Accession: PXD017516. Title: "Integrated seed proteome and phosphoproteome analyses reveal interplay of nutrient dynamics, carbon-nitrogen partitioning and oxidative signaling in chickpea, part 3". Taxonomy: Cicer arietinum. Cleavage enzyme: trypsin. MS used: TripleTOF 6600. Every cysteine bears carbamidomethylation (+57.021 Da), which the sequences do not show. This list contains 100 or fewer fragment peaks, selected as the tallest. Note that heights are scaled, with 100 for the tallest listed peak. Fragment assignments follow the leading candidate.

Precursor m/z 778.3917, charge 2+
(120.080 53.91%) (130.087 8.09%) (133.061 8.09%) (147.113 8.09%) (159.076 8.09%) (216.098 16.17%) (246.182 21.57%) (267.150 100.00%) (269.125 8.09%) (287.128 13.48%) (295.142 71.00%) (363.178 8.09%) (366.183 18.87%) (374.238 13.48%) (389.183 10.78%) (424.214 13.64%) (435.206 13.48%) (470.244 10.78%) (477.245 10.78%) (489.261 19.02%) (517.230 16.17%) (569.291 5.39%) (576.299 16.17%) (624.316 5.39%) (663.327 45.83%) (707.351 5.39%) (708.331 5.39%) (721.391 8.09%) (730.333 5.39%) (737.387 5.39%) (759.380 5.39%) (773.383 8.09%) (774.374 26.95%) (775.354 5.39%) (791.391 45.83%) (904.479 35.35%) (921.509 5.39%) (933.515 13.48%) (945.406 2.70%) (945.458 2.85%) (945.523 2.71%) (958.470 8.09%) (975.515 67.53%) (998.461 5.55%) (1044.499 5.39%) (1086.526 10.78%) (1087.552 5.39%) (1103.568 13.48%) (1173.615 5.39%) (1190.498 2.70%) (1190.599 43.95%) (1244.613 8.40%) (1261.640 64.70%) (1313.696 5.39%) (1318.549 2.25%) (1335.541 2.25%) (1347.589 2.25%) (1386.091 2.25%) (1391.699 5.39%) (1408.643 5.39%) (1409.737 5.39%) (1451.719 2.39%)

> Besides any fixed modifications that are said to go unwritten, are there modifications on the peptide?
No, none.

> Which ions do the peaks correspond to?
147.11 -> y1+, 246.18 -> y2+, 374.24 -> y3+, 489.26 -> y4+, 576.30 -> y5+, 663.33 -> y6+, 791.39 -> y7+, 904.48 -> y8+, 975.52 -> y9+, 1103.57 -> y10+, 1190.60 -> y11+, 1261.64 -> y12+, 295.14 -> b2+, 366.18 -> b3+, 130.09 -> y1-NH3+, 773.38 -> y7-H2O+, 774.37 -> y7-NH3+, 958.47 -> y9-NH3+, 1086.53 -> y10-NH3+, 1244.61 -> y12-NH3+, 1391.70 -> y13-NH3+, 435.21 -> b4-H2O+, 267.15 -> a2+, 159.08 -> AS internal, 216.10 -> SQ internal, 120.08 -> F immonium

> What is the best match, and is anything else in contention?
* FFASQALQSSDQVK (secure)